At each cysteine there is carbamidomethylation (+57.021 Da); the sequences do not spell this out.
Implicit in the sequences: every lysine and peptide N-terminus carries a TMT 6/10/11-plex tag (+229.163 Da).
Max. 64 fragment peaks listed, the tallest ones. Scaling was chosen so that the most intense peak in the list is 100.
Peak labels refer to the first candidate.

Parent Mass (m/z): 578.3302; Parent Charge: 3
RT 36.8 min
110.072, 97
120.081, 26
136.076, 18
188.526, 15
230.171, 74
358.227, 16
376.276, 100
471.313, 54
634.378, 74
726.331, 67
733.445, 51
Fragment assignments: 376.276 y1 | 110.072 imm. H | 634.378 b3 | 230.171 intact tag | 471.313 b2 | 733.445 b4 | 136.076 imm. Y | 358.227 b1
Call: QLYVLGHDAMK - 99%
Formula: C73[13C]8H131N17[15N]2O20S
Calculated mass: 1731.9748 Da
Mass error: -3.5 ppm
Intensity explained: 82%
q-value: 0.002
Source protein: E1 ubiquitin-activating enzyme (uba1, A0A8M2B975)
Taxon: Danio rerio
Neutral mass: 1731.969 Da
Order taken from the database: L5-M10

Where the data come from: The origin of the sample is Danio rerio. The sample: material: testis; time: 21 days exposure. The proteins had been digested by trypsin. Data acquired on Q Exactive.